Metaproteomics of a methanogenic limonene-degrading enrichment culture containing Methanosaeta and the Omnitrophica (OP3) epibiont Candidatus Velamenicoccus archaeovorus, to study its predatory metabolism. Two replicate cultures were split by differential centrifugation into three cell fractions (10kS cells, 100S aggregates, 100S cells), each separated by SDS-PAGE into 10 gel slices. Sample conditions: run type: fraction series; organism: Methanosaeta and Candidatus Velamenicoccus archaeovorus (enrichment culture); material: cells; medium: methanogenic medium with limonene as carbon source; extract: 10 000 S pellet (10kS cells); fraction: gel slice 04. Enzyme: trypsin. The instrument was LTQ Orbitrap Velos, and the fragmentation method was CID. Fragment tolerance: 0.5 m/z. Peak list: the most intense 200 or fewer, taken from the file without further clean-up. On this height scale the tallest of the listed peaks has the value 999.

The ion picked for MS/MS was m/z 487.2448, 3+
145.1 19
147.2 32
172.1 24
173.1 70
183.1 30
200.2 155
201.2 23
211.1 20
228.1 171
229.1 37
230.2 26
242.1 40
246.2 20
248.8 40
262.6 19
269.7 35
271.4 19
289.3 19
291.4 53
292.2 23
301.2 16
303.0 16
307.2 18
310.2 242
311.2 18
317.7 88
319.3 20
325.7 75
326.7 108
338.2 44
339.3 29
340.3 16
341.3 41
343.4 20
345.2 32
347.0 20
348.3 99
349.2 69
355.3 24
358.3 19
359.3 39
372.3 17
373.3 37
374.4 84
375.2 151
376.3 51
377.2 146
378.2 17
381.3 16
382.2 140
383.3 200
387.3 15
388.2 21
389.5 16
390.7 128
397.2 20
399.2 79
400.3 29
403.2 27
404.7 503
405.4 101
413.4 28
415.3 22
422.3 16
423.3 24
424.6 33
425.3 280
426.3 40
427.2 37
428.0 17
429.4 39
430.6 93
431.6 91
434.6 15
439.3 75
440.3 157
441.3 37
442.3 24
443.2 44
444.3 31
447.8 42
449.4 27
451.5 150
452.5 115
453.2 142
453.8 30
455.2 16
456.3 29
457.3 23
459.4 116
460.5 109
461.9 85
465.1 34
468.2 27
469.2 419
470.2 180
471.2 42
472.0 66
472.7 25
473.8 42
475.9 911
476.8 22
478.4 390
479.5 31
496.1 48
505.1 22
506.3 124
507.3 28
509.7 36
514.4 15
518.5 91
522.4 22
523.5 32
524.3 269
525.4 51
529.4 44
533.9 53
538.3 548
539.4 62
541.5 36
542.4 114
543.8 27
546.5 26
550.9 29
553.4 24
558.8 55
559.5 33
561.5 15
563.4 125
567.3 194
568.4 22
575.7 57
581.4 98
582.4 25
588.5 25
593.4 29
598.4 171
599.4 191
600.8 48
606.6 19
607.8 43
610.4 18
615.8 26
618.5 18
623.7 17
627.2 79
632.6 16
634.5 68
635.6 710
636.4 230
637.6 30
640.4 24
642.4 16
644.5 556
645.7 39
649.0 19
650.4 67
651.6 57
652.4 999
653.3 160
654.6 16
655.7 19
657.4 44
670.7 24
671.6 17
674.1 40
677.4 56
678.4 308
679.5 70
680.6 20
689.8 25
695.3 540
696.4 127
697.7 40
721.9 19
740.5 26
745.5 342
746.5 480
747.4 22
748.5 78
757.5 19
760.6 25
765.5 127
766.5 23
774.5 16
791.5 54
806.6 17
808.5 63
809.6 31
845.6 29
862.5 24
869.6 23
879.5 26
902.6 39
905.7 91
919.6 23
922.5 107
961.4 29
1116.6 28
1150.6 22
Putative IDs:
1. [Gln->pyro-Glu]-QIERALNM[Oxidation]GVSDK, probable
Chemical formula: C60H102N18O22S
Calculated mass: 1458.7137 Da
Error: -0.8 ppm
Explained intensity: 23%
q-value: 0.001
Neutral mass: 1458.713 Da
Stretches of unproven order: Q1-R4, L6-N7, G9-D12
Ions assigned:
147.2 y1
652.4 y6
326.7 y6(2+)
879.5 y8
440.3 y8(2+)
475.9 y9(2+)
581.4 b5
404.7 b7(2+)
478.4 b8(2+)
563.4 b5-18
469.2 b8-18(2+)
582.4 b5+i
653.3 y6+i